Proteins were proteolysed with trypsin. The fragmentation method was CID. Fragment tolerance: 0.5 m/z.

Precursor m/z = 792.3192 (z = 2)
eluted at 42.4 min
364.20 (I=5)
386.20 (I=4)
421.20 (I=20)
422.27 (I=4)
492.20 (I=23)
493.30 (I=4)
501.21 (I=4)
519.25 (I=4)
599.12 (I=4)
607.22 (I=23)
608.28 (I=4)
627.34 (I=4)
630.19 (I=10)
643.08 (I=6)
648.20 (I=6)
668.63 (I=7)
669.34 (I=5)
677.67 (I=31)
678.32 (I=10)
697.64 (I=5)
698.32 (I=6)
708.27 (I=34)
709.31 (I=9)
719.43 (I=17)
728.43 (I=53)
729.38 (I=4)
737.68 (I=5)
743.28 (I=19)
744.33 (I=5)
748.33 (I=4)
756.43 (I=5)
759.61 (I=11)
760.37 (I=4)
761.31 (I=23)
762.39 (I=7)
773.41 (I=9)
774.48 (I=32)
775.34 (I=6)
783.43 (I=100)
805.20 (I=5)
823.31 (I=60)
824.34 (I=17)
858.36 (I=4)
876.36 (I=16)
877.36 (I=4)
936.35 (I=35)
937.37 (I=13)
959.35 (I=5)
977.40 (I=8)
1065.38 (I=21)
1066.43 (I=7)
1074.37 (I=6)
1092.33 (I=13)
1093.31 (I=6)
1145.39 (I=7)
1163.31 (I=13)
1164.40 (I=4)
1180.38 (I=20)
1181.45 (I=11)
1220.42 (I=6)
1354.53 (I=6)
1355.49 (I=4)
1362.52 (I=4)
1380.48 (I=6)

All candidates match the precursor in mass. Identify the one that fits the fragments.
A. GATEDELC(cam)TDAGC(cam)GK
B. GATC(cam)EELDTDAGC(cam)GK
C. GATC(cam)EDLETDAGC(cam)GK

B (GATC(cam)EELDTDAGC(cam)GK). Ion matches (b and y): 14 for A, 20 for B and 16 for C.

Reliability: 0.99
Peak labels: y3 (364.20), y4 (421.20), y4 isotope (422.27), y5 (492.20), y5 isotope (493.30), b5-H2O (501.21), b5 (519.25), y6 (607.22), y6 isotope (608.28), b6-H2O (630.19), b6 (648.20), y12(2+) (677.67), y7 (708.27), y7 isotope (709.31), y13-H2O(2+) (719.43), y13(2+) (728.43), b7-H2O (743.28), b7-H2O isotope (744.33), b7 (761.31), b7 isotope (762.39), parent-H2O(2+) (783.43), y8-H2O (805.20), y8 (823.31), y8 isotope (824.34), b8-H2O (858.36), b8 (876.36), b8 isotope (877.36), y9 (936.35), y9 isotope (937.37), b9-H2O (959.35), b9 (977.40), y10 (1065.38), y10 isotope (1066.43), b10-H2O (1074.37), b10 (1092.33), b10 isotope (1093.31), b11-H2O (1145.39), b11 (1163.31), b11 isotope (1164.40), b12 (1220.42), y12 (1354.53), y12 isotope (1355.49), b13-H2O (1362.52), b13 (1380.48)